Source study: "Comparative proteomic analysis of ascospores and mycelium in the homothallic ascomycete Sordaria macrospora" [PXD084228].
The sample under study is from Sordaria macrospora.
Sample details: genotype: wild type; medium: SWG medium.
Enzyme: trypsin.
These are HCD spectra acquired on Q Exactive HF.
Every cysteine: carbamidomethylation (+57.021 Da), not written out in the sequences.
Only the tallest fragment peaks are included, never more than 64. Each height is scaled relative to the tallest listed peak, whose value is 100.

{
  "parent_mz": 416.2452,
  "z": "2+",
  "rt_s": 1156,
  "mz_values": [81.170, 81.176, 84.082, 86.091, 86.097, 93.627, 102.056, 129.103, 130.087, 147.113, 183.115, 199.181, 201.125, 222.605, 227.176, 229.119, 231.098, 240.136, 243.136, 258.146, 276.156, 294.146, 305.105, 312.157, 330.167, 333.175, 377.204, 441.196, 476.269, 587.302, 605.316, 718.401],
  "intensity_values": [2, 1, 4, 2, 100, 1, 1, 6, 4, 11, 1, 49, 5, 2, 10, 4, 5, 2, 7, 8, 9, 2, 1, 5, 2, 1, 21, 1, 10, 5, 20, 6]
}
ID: LLEVTEK, 99%
Chemical formula: C37H66N8O13 | Calculated mass: 830.4749 Da | Intensity explained: 95% | Bonds covered: 6 of 6 | Protein match: CAP20 protein (SMACR_08248, A0A8S8ZSI2) | Residues: 52-58 | Observed mass: 830.476 Da | Order not shown by the fragments: none
Peak identities:
86.097: immonium L/I
199.181: a2
377.204: y3
605.316: y5
147.113: y1
227.176: b2
476.269: y4
276.156: y2
258.146: y2-H2O
243.136: LE internal
718.401: y6
129.103: y1-H2O
312.157: EVT-H2O internal
587.302: y5-H2O
201.125: VT internal
231.098: TE internal
84.082: immonium K-NH3
229.119: EV internal
130.087: y1-NH3
330.167: EVT internal
102.056: immonium E
183.115: VT-H2O internal